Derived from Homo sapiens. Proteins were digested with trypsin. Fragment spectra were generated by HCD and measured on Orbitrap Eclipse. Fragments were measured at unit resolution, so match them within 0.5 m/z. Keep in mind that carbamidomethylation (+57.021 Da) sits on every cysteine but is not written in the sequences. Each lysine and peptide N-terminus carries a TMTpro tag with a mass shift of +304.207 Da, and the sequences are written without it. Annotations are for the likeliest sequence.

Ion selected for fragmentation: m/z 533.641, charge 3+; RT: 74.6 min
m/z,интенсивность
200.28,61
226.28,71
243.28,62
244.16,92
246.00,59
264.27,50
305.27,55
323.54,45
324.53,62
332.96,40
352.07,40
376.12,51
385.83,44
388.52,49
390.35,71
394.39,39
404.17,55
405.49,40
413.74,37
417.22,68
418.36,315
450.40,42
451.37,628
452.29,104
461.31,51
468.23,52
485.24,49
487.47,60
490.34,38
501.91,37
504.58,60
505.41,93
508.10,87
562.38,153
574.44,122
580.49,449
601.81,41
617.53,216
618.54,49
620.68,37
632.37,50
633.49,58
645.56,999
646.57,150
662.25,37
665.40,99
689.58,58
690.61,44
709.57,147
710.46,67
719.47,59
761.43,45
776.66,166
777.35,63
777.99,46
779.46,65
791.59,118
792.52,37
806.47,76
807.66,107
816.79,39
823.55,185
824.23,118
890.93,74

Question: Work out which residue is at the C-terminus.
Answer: K (lysine).

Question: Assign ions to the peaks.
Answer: 451.37 is y1 +K, 580.49 is y2 +E, 709.57 is y3 +E, 823.55 is y4 +N, 418.36 is b1 +I, 645.56 is b3 +NI, 776.66 is b4 +M, 562.38 is y2-H2O, 617.53 is a3, 452.29 is y1 isotope, 646.57 is b3 isotope, 710.46 is y3 isotope

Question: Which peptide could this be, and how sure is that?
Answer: INIMNEEK
Probability: 0.99

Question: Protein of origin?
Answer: Ribosomal biogenesis factor (RBIS, Q8N0T1), residues 39 to 46.

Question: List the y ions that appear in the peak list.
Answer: y1, y2, y3 and y4.

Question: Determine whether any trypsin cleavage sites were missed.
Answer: No missed sites.